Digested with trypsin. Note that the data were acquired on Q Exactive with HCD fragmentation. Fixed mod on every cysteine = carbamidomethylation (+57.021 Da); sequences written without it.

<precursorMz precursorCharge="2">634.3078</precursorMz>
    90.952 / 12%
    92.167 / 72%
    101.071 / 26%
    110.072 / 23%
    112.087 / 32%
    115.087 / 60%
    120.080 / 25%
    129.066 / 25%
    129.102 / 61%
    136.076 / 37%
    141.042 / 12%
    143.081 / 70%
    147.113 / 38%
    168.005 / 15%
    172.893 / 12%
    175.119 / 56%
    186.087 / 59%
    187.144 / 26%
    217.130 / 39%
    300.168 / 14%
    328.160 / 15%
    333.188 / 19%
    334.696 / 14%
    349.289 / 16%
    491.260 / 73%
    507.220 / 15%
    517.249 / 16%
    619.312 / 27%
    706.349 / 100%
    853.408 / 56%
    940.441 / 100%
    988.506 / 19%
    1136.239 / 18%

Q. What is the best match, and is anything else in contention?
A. AAGQSFSQGTTGR (0.99)

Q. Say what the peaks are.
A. [(101.071, "immonium Q"), (112.087, "immonium R-NH3"), (115.087, "a2"), (120.080, "immonium F"), (129.066, "int AG"), (143.081, "b2"), (175.119, "y1"), (186.087, "int GQ"), (300.168, "a4"), (328.160, "b4"), (333.188, "y3"), (491.260, "y5"), (619.312, "y6"), (706.349, "y7"), (853.408, "y8"), (940.441, "y9")]

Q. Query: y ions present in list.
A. y1, y3, y5, y6, y7, y8 and y9.

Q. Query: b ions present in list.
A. b2 and b4.

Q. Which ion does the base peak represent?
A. The signal at m/z 706.349 corresponds to y7, namely the last 7 residues (SQGTTGR), charge 1+.